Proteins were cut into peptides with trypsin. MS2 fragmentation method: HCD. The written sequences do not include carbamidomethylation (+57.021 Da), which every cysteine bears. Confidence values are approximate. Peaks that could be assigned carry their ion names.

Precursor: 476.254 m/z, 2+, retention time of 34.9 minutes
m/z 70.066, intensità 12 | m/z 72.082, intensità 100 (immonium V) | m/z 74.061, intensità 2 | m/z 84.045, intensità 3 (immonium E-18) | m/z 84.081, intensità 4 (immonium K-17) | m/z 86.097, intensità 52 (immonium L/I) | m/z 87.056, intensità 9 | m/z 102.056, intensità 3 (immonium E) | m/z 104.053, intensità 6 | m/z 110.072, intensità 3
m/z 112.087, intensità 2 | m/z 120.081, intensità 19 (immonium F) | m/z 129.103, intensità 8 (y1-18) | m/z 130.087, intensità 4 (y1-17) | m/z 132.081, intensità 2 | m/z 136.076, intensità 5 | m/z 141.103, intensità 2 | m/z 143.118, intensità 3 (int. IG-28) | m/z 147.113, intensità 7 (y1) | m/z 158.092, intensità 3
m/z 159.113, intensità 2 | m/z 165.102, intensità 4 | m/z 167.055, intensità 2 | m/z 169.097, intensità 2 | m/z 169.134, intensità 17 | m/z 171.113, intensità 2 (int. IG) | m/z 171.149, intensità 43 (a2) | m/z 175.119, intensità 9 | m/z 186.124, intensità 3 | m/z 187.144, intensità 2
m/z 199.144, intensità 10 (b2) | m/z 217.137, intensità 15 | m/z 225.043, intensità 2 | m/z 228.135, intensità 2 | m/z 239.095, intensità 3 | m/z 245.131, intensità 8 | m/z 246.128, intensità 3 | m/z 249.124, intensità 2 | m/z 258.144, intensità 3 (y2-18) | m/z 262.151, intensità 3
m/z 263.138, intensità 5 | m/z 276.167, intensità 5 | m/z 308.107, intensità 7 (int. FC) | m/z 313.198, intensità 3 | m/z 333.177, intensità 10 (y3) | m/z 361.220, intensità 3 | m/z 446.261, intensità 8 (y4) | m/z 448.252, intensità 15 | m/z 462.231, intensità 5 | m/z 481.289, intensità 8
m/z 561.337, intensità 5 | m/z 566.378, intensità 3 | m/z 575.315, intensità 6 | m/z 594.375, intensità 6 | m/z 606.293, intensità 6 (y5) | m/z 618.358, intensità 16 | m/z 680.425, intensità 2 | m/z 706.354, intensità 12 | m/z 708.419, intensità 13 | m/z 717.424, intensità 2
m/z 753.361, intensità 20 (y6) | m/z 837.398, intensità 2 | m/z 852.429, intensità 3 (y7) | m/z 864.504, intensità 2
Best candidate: VVFCIGEK
How sure: 0.99
Alternative assignments: n/a
Elemental formula: C43H70N10O12S; Theoretical neutral mass: 950.4895 Da; Intensity explained: 57%; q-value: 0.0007; Stretches of unproven order: G6-E7
Probably co-isolated: GVRPAINVGLSVSR/3 at m/z 475.62, with 175.119: y1; 262.151: y2; 313.198: b3; 361.220: y3; 448.252: y4; 481.289: b5; 561.337: y5; 594.375: b6; 618.358: y6; 708.419: b7; 717.424: y7; 864.504: b9